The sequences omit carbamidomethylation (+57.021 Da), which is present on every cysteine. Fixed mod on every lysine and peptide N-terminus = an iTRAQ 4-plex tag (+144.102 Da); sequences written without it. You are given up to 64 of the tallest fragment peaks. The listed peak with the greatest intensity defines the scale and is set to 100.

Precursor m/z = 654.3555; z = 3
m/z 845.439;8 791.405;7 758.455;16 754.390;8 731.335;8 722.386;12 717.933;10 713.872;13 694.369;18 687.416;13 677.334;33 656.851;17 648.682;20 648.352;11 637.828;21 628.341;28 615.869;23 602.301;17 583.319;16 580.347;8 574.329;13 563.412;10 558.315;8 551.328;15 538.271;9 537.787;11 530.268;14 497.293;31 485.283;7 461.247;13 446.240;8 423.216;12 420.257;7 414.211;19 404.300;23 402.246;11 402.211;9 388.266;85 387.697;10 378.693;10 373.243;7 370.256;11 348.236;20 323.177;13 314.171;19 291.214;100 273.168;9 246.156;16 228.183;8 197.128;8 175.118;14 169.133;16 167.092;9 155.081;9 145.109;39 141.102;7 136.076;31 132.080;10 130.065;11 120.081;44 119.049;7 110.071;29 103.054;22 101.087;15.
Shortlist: {"QEAEEAKEALLQASR": 0.99}
Mods: only the fixed ones
Elemental formula: C77[13C]6H141N23[15N]2O29
Precursor mass error: -1.1 ppm
Intensity explained: 24%
Bond coverage: 10 of 14
Protein match: Moesin (MSN, P26038)
Taxon: Homo sapiens
Observed mass: 1960.045 Da
Order taken from the database: A3-E5, Q12-S14
Fragment assignments:
mz,ion
175.12,y1 +R
461.25,y4 +QAS
574.33,y5 +L
687.42,y6 +L
758.46,y7 +A
580.35,y9(2+) +KE
615.87,y10(2+) +A
273.17,b1 +Q
402.21,b2 +E
731.34,b5 +AEE
537.79,b7(2+) +AK
637.83,b9(2+) +EA
694.37,b10(2+) +L
648.35,p-H2O(3+)
648.68,p-NH3(3+)
314.17,internal-EAL
145.11,tag ion

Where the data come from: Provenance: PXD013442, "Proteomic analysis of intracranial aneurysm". The sample analysed here came from Homo sapiens. Sample conditions: material: brain vessel tissue; groups in itraq mix: control and three intracranial aneurysm subgroups (pooled). The digestion used trypsin. Precursors were fragmented using HCD; instrument: LTQ Orbitrap.